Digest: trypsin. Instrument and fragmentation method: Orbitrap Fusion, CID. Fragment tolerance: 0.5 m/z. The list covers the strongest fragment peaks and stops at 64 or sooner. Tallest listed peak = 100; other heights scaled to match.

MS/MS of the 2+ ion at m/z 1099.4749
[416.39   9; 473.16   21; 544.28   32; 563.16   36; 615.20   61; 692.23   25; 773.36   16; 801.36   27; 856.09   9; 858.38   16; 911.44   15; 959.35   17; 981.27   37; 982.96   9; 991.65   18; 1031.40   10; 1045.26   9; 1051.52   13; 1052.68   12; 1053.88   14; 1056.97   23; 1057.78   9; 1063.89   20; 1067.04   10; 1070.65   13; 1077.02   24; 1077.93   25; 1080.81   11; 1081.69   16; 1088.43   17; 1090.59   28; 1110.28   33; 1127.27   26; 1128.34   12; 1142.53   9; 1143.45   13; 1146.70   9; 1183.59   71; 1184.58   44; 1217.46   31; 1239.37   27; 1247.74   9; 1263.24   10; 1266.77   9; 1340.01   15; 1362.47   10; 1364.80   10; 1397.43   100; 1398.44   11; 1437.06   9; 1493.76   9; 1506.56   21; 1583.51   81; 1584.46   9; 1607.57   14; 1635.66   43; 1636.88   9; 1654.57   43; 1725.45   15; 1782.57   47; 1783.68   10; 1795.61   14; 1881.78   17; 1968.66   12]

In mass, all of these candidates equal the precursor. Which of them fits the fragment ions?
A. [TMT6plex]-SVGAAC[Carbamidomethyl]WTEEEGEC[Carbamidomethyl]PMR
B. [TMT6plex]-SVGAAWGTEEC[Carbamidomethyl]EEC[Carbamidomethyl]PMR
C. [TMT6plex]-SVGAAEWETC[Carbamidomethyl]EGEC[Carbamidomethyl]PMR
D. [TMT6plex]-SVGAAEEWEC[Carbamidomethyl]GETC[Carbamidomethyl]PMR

(B)
b and y ions with a match: 14 for A, 24 for B, 14 for C and 12 for D.

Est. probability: 0.99
Matched peaks:
mz,ion
473.16,b3
544.28,b4
563.16,y4
615.20,b5
692.23,y5
773.36,a6
801.36,b6
858.38,b7
959.35,b8
981.27,y7
1088.43,b9
1090.59,p-H2O++
1110.28,y8
1217.46,b10
1239.37,y9
1397.43,y11
1398.44,y11 isotope
1506.56,b12
1583.51,y12
1584.46,y12 isotope
1635.66,b13
1654.57,y13
1725.45,y14
1782.57,y15
1783.68,y15 isotope
1795.61,b14
1881.78,y16